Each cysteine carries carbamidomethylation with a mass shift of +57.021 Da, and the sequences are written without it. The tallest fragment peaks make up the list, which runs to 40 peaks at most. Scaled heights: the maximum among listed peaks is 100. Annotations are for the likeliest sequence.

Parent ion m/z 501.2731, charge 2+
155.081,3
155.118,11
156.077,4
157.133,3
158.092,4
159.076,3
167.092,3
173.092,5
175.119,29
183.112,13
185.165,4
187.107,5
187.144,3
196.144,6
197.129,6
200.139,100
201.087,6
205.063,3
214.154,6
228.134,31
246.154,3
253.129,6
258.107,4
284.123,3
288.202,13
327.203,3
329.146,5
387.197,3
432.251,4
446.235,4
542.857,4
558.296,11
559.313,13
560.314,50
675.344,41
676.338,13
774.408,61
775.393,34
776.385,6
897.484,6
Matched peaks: y1 +R 175.119 | y4 +SAV 432.251 | y6 +GA 560.314 | y7 +D 675.344 | y8 +V 774.408 | b2 +NI 228.134 | b3 +V 327.203 | y1-NH3 158.092 | a2 200.139 | internal AS 159.076
Best match: NIVDGASAVR - near certain, 99%
PTMs: none
Precursor mass error: +1.5 ppm
Share of listed intensity explained: 61%
Bonds covered: 5 of 9
Observed mass: 1000.532 Da

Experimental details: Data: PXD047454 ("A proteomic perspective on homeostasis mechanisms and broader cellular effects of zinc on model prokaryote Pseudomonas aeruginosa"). The sample is from Pseudomonas aeruginosa PAO1. enzyme=trypsin. Spectra from Q Exactive.